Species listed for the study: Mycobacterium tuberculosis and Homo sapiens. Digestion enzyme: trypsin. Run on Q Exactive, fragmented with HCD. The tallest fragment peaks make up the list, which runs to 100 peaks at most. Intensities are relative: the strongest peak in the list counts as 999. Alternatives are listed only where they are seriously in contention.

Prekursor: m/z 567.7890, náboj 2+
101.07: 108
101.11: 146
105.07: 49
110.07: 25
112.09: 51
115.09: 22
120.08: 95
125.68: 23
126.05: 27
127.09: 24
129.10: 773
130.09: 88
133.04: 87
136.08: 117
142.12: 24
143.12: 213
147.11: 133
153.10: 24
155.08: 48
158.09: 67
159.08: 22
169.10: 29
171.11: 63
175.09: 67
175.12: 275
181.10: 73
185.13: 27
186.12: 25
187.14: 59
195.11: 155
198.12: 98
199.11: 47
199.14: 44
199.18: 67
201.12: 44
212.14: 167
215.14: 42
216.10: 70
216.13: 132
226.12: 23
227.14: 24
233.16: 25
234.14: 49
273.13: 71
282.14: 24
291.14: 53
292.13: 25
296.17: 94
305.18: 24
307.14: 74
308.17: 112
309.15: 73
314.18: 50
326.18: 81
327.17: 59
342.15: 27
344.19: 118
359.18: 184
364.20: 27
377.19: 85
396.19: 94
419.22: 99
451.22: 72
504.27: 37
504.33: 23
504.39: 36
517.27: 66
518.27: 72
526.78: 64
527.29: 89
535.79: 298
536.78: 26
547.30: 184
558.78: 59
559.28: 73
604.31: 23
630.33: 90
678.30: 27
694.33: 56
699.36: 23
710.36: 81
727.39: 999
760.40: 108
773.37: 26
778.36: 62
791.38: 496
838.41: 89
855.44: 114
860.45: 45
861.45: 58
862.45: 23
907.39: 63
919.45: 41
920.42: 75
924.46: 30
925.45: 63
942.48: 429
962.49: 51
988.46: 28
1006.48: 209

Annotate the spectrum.
175.12 y1
377.19 y2
547.30 y4
694.33 y5
791.38 y6
396.19 y6^2
919.45 y7
1006.48 y8
216.13 b2
344.19 b3
158.09 y1-NH3
359.18 y2-H2O
630.33 y5-CH4SO
727.39 y6-CH4SO
364.20 y6-CH4SO^2
855.44 y7-CH4SO
942.48 y8-CH4SO
988.46 y8-H2O
198.12 b2-H2O
199.11 b2-NH3
326.18 b3-H2O
327.17 b3-NH3
101.11 a1
535.79 precursor-CH4SO^2
558.78 precursor-H2O^2
559.28 precursor-NH3^2
101.07 Q immonium
112.09 R-NH3 immonium

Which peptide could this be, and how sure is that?
KSQPM[Oxidation]GLW[Oxidation]R
Match probability: 90%

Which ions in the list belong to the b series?
b2 and b3.

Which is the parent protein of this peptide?
Zinc-alpha-2-glycoprotein (AZGP1, P25311, Homo sapiens), residues 67 to 75.

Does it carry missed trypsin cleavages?
1 left uncut: after K1.